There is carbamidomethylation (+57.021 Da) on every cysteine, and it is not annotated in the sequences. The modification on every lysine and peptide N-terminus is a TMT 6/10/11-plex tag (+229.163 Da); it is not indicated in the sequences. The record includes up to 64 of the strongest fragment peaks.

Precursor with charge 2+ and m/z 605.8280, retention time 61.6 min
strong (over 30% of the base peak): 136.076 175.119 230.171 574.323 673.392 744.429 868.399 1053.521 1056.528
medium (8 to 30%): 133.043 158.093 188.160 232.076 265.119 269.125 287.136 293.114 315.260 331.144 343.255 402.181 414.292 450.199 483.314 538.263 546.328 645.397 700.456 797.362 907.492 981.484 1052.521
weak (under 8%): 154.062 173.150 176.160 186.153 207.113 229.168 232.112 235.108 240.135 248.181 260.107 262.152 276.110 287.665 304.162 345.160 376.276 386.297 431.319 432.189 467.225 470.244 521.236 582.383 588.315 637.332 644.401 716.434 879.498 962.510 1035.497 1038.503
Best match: LACVAYER
Chance of being right: 99%
Other candidates: none close
Chemical formula: C50[13C]4H88N13[15N]O15S | Calculated mass: 1209.6379 Da | Matched intensity: 72% | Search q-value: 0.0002 | Residues the ladder does not order: none
Ions assigned:
immonium C(cam)	133.043
immonium Y	136.076
y1-NH3	158.093
y1	175.119
internal AY-CO	207.113
tag ion	230.171
internal AC	232.076
internal CV-CO	232.112
internal AY	235.108
internal CV	260.107
internal YE-CO	265.119
y2-NH3	287.136
internal YE	293.114
y2	304.162
a1	315.260
internal ACV	331.144
b1	343.255
a2	386.297
internal ACVA	402.181
b2	414.292
y3-NH3	450.199
y3	467.225
y4-NH3	521.236
y4	538.263
a3	546.328
b3	574.323
y5	637.332
a4	645.397
b4	673.392
a5	716.434
b5	744.429
y6	797.362
y7	868.399
a6	879.498
b6	907.492

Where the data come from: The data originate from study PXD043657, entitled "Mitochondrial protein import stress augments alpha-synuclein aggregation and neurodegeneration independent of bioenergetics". The biological source of the sample is Mus musculus. Conditions of this sample: material: spinal cord, Triton X-100 insoluble fraction; extract: 0.5% Triton X-100 insoluble fraction. Enzyme used for proteolysis: trypsin. MS used: Orbitrap Fusion Lumos.